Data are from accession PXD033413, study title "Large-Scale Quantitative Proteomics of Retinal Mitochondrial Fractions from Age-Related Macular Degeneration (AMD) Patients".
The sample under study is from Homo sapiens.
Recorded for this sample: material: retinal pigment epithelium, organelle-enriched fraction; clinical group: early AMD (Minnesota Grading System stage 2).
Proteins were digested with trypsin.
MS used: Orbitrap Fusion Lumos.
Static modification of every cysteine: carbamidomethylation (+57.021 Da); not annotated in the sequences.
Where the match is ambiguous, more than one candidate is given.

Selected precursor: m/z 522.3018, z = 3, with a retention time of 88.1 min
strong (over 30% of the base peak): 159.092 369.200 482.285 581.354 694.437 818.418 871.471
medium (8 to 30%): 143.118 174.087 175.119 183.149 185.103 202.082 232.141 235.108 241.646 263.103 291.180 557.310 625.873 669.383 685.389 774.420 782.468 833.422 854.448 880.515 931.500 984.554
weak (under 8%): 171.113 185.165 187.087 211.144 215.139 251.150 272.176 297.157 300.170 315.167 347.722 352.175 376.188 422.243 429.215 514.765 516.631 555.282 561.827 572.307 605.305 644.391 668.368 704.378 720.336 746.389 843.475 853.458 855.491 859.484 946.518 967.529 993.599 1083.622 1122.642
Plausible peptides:
  NSLKELWLVIHGR	99%
Modified residues: none | Calculated mass: 1563.8885 Da | Error: -3.2 ppm | Cleavages seen: 11 of 12 | Protein: Cytochrome b5 type B (CYB5B, O43169) | Position in protein: 36-48 | Protein's organism: Homo sapiens | Order not fixed by the main ion series: N1-S2
Explained peaks:
imm(W)	159.092
a2	174.087
y1	175.119
y3^2	185.103
b2	202.082
y2	232.141
y4^2	241.646
internal IH	251.150
internal LW-CO	272.176
y5^2	291.180
b3-H2O	297.157
internal LW	300.170
b3	315.167
y6^2	347.722
y3-NH3	352.175
y3	369.200
internal ELW	429.215
y4	482.285
p-NH3^3	516.631
b5-NH3	555.282
internal KELW	557.310
y9^2	561.827
b5	572.307
y5	581.354
y10^2	625.873
b6-NH3	668.368
b6	685.389
y6	694.437
a7	843.475
b7-H2O	853.458
b7-NH3	854.448
b7	871.471
y7	880.515
b8-NH3	967.529
b8	984.554
y8	993.599
b9	1083.622
y9	1122.642